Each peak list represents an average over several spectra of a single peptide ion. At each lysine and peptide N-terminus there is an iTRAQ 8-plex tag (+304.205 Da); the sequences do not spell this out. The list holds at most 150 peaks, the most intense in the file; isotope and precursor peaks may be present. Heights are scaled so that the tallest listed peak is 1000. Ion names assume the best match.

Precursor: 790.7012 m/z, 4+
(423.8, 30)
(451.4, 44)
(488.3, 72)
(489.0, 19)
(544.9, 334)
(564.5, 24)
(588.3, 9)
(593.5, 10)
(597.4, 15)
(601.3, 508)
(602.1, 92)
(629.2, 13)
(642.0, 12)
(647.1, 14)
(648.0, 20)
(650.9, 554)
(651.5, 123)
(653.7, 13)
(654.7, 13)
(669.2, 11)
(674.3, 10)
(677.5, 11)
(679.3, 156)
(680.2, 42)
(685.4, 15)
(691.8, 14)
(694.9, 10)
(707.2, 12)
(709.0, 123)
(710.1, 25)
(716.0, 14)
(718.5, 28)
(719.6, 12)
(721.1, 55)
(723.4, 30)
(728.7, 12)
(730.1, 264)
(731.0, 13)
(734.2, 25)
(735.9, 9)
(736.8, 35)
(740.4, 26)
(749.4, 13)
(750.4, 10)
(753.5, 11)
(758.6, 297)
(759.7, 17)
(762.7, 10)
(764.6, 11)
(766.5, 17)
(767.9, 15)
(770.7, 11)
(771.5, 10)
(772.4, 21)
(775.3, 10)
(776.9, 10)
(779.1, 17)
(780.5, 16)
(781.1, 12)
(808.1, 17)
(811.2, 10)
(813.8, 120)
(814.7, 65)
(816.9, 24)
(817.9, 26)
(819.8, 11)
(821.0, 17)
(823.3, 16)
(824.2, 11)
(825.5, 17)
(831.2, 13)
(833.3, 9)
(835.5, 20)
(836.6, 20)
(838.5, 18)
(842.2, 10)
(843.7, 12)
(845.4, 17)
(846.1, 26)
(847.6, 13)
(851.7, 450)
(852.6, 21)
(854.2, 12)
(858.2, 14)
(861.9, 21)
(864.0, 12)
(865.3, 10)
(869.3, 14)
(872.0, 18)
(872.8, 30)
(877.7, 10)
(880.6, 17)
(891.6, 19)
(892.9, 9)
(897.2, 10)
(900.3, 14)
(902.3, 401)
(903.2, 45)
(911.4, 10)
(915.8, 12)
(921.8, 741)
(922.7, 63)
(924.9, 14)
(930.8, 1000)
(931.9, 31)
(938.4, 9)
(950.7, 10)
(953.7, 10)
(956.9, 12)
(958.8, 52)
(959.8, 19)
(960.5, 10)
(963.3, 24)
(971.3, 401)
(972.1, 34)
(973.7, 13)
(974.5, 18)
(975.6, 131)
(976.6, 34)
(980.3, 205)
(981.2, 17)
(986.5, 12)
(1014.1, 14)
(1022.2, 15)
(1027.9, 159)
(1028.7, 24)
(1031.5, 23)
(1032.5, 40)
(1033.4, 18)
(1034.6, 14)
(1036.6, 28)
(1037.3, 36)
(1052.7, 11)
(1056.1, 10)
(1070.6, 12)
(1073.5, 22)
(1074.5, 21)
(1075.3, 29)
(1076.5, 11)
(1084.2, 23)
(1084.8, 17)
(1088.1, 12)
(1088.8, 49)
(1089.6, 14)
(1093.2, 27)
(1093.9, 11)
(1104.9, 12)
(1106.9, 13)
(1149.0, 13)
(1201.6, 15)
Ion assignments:
ion	m/z
y16²⁺	930.8
b11²⁺	650.9
y14²⁺	851.7
y15²⁺	902.3
y17-H2O²⁺	971.3
b9²⁺	544.9
y13²⁺	758.6
b13²⁺	730.1
y17²⁺	980.3
y18-H2O²⁺	1027.9
b12²⁺	679.3
b8	975.6
y12²⁺	709.0
b14-H2O²⁺	813.8
b9	1088.8
b8 iso1	976.6
b5	718.5
y18²⁺	1036.6
y19²⁺	1093.2
b9 iso1	1089.6
b5 iso1	719.6
Candidate: SLAAAGAEILVGTWVPALNIFETSLRR
Reliability: 0.90
Modified residues: only the fixed ones | Chemical formula: C137[13C]7H235N38[15N]O40 | Share of listed intensity explained: 56% | Taxon: Arabidopsis thaliana | Order not shown by the fragments: S1-A5, G6-E8, P16-R27

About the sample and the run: Sampled organism(s): Arabidopsis thaliana. The peptide ions were fragmented by CID. Fragment tolerance: 0.5 m/z.